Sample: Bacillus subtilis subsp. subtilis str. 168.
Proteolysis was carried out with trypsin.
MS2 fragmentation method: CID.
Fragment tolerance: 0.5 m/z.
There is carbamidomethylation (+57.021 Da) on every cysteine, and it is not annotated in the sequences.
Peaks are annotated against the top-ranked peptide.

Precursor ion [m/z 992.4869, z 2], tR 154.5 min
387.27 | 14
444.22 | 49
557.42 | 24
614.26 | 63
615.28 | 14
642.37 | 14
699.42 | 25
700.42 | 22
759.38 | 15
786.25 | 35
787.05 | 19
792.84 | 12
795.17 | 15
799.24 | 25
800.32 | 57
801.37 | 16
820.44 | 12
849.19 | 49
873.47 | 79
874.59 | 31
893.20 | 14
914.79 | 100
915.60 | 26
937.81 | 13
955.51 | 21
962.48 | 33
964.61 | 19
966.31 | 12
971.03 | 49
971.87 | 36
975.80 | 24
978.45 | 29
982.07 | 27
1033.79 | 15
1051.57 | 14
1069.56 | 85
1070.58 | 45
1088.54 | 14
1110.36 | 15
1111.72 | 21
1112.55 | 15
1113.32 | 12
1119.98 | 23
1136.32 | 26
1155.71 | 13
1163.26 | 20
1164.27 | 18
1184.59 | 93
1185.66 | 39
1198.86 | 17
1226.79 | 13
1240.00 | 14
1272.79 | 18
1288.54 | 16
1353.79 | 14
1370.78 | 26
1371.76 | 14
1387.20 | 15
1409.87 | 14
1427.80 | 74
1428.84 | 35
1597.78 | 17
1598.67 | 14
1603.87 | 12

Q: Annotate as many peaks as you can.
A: y_6 at 642.37, y_7 +G at 699.42, y_8 +S at 786.25, y_9 +S at 873.47, y_11 +PV at 1069.56, y_12 +D at 1184.59, y_13 +W at 1370.78, y_14 +G at 1427.80, y_16 +GL at 1597.78, y_17^2 +V at 849.19, y_18^2 +M at 914.79, b_3 +(carb)-LMV at 387.27, b_4 +G at 444.22, b_5 +L at 557.42, b_6 +G at 614.26, b_7 +W at 800.32, b_10 +DPV at 1111.72, b_16 at 1603.87, y_10-17 at 955.51, y_11-18 at 1051.57, b_6 iso1 at 615.28, b_7 iso1 at 801.37, y_9 iso1 at 874.59, y_11 iso1 at 1070.58, b_10 iso1 at 1112.55, y_12 iso1 at 1185.66, y_13 iso1 at 1371.76, y_14 iso1 at 1428.84, y_16 iso1 at 1598.67

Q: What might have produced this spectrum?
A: (carb)-LMVGLGWDPVSSGGGFFSK
Confidence: 0.90
Not ruled out: none in contention

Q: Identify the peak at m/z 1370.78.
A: The peak at m/z 1370.78 belongs to y_13, i.e. the last 13 residues (WDPVSSGGGFFSK), charge 1+.

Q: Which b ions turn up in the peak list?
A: b3, b4, b5, b6, b7, b10 and b16.